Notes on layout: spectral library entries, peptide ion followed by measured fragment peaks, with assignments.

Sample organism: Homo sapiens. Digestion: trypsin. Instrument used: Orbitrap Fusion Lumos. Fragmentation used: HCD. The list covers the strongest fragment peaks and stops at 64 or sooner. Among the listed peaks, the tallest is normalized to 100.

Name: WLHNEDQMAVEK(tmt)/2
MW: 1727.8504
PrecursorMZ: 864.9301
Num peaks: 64
110.071 100 H immonium
155.092 7
159.091 8 W immonium
178.321 26
178.341 8
200.143 5
207.087 8
224.115 6 int(HN-CO)
230.170 43 intact tag
234.123 4
235.083 6
244.093 9 int(NE)
251.150 18 int(LH)
252.109 42 int(HN)
255.148 12
272.174 15 a2
279.146 7
359.119 8 int(NED)
363.141 13 int(HNE-H2O)
376.154 5
376.276 60 y1
381.152 10 int(HNE)
393.240 9
419.220 19 b3-H2O
437.230 52 b3
479.152 7
487.307 6 y2-H2O
496.178 27 int(HNED)
505.318 75 y2
551.272 7 b4
596.237 6
604.387 54 y3
624.238 11
675.296 7
675.424 85 y4
680.317 5 b5
689.250 5
706.336 7 y10-H2O++
706.834 13 y10-NH3++
715.350 42 y10++
755.270 7
771.894 7 y11++
778.313 7 b6-NH3
795.337 9 b6
806.463 57 y5
826.314 9
847.909 5
856.427 12 parent-NH3++
906.375 7 b7-NH3
916.506 5 y6-H2O
917.497 23 y6-NH3
923.403 6 b7
925.384 5
934.520 41 y6
1014.514 5
1049.546 35 y7
1054.431 8 b8
1138.578 6
1160.577 11 y8-H2O
1178.590 35 y8
1275.600 12 y9-NH3
1292.632 53 y9
1303.602 11
1429.679 5 y10
Probability correct: 0.99

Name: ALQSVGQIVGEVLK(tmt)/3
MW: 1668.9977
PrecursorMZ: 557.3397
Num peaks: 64
110.071 5
120.081 8
123.117 6
136.076 5
157.097 3 int(VG)
157.133 15 a2
159.076 4 int(GE-CO)
159.113 4
175.119 7
178.319 8
178.339 5
183.113 3
185.128 7 b2
185.165 6 int(IV-CO)
186.087 8 int(GQ)
187.071 9 int(GE)
198.087 4
201.123 3
213.160 3 int(IV)
216.123 43
227.103 3
230.170 32 intact tag
240.134 5
242.149 4 int(LQ)
286.141 9 int(VGE)
297.156 5
299.171 7 int(GQI)
313.188 6 b3
342.227 6
343.233 8
353.219 6
372.189 4 int(QSVG)
376.276 90 y1
382.209 7 b4-H2O
400.220 4 b4
434.280 4
444.303 11
448.278 5
456.338 4
458.288 11
469.800 5
481.277 9 b5-H2O
483.223 4
483.797 6
489.360 100 y2
499.287 4 b5
521.274 3
543.337 9
588.429 30 y3
610.375 3
643.365 4
644.366 5
666.357 4 b7-H2O
667.351 4
684.370 11 b7
699.460 4 y4-H2O
717.471 9 y4
756.471 4
757.456 4
774.492 60 y5
779.438 4 b8-H2O
797.452 8 b8
873.560 14 y6
943.511 7
Probability correct: 0.99

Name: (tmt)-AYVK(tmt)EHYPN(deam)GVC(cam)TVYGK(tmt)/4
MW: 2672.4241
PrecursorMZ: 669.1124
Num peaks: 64
120.080 7
136.075 22 Y immonium
175.119 13
178.326 23
230.170 22 intact tag
270.108 7 int(PN(deam)G)
287.656 14
341.182 9
345.170 8
369.177 6 int(PN(deam)GV)
376.275 14 y1
396.237 9 b6+++
433.297 62 y2
450.593 7 b7+++
460.802 5 b4++
464.271 9 b2
509.312 5
521.290 5 b9+++
521.619 5 b9+++ iso1
525.323 21 b5++
540.292 14 b10+++
563.985 8
573.316 14 b11+++
579.855 21
593.353 9
593.853 68 b6++
596.359 100 y3
596.655 5
612.245 4
617.326 7
618.901 4
624.001 13
626.658 5 b12+++
639.777 10
640.281 10
654.337 8
659.379 4
660.883 5
661.387 26
662.973 9
674.885 7
675.384 72 b7++
691.403 6
692.398 5
695.430 15 y4
726.363 22
747.397 4
781.424 21 b9++
796.470 12 y5
809.934 20 b10++
840.409 16
845.467 8
859.470 15 b11++
876.459 6
893.978 7
915.897 5
924.400 7
924.901 12
956.503 5 y6
981.002 12 b13-H2O++
1034.397 9
1039.531 7
1181.661 6
1349.750 5 b7
Probability correct: 0.95

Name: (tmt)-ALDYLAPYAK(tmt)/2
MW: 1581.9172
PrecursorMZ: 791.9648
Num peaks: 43
110.071 4
120.080 4
122.356 2
131.508 3
136.075 4 Y immonium
150.372 3
157.133 4
165.633 3
173.148 3
175.117 4
178.329 43
182.559 4
230.169 59 intact tag
261.121 4 int(PY)
273.211 10 a1
281.329 4
301.207 30 b1
332.159 4 int(APY)
376.277 24 y1
386.302 6
414.291 11 b2
447.313 18 y2
529.318 83 b3
664.386 8 a4
673.406 7
692.380 41 b4
707.428 100 y4
777.468 10 a5
777.721 4
778.466 36 y5
796.441 12
805.464 48 b5
848.507 6 a6
876.502 50 b6
881.506 4
882.544 4
891.550 15 y6
909.524 4
1054.617 17 y7
1169.637 6 y8
1282.734 5 y9
1353.735 4
1425.786 15
Probability correct: 0.99